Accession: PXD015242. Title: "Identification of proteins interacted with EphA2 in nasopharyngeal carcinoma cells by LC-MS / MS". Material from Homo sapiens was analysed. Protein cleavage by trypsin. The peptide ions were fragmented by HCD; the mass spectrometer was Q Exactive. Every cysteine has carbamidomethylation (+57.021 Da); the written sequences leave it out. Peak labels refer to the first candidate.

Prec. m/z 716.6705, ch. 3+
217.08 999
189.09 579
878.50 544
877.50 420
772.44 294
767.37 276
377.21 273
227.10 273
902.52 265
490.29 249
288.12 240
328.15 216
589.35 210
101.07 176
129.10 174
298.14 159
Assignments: y3 +TEK = 377.21; y4 +L = 490.29; y5 +V = 589.35; y8 +AEL = 902.52; y13++ = 767.37; b2 +SE = 217.08; b3 +A = 288.12; y1-H2O = 129.10; a2 = 189.09; PE internal = 227.10; EAP internal = 298.14; PET internal = 328.15
Top candidate: SEAPETPM[Oxidation]EEEAELVLTEK (confidence 0.90)
Formula: C90H146N20O38S
Matched intensity: 73%
Bonds covered: 7 of 18
Protein match: RRP12-like protein (RRP12, Q5JTH9)
Position in protein: 72-90
Order not fixed by the main ion series: S1-E2, P4-T6, P7-E11, A12-L14, T17-K19